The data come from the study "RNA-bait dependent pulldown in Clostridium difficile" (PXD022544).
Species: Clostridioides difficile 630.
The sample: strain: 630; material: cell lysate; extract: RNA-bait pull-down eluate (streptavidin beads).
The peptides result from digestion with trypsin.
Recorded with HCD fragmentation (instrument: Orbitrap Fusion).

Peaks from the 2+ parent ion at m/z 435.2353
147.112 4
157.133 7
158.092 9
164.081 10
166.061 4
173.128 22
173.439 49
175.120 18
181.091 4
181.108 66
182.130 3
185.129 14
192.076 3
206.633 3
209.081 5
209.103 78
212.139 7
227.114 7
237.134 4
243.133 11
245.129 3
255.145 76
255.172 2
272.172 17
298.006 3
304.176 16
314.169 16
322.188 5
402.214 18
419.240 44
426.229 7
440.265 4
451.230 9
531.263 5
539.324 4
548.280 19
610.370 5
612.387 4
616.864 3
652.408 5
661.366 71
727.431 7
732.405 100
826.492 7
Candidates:
* HAIEFPR: confident
Modifications: none
Calculated monoisotopic mass: 868.4555 Da
Error: +0.6 ppm
Matched intensity: 78%
Protein's organism: Clostridioides difficile
Precursor neutral mass: 868.456 Da
Fragment ions: internal AI-CO at 157.13, y1-NH3 at 158.09, y1 at 175.12, a2 at 181.11, internal AI at 185.13, b2 at 209.10, internal IE at 243.13, internal FP at 245.13, y2-NH3 at 255.15, y2 at 272.17, b3-H2O at 304.18, internal AIE at 314.17, b3 at 322.19, y3-NH3 at 402.21, y3 at 419.24, p-H2O++ at 426.23, b4 at 451.23, y4 at 548.28, y5 at 661.37, y6 at 732.41